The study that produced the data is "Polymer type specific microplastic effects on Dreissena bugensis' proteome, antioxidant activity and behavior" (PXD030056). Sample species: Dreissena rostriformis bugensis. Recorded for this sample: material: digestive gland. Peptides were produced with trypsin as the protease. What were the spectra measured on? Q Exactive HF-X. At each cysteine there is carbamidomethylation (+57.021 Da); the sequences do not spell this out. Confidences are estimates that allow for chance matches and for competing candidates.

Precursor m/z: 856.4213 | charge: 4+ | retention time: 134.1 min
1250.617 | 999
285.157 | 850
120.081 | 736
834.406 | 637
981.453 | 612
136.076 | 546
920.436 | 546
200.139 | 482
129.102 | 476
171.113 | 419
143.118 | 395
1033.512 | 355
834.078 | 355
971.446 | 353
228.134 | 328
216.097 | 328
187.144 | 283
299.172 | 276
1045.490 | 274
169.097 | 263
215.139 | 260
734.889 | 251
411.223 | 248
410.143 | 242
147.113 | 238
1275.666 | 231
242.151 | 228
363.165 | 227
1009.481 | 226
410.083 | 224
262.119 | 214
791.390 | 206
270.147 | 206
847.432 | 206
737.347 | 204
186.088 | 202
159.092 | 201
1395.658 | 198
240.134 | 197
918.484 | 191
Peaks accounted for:
- imm(F), 120.081
- y1-H2O, 129.102
- imm(Y), 136.076
- a2, 143.118
- y1, 147.113
- internal PA, 169.097
- b2, 171.113
- internal AN, 186.088
- internal NL-CO, 200.139
- internal NT, 216.097
- internal NL, 228.134
- internal FN, 262.119
- b3, 285.157
- internal ANL, 299.172
- internal FNT, 363.165
- internal PALE, 411.223
- y6, 791.390
- y21^3, 834.078
- y21^3 isotope, 834.406
- y7, 920.436
- y16^2, 981.453
- y8, 1033.512
- y17^2, 1045.490
- y21^2, 1250.617
Putative IDs:
  VANLFNTYPALEKPDDMEVELIEETREEK [good, 90%]
Monoisotopic mass: 3421.6599 Da
Precursor mass error: -1.1 ppm
Matched intensity: 73%
Backbone bonds with an ion: 9 of 28
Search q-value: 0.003
Protein match: Uncharacterized protein (DPMN_006176, A0A9D4RXI0)
Precursor neutral mass: 3421.656 Da
Cleavage: one end was not made by the enzyme
Residues whose order the peaks leave open: V1-A2, L4-Y8, P9-E12, P14-L21, E24-E28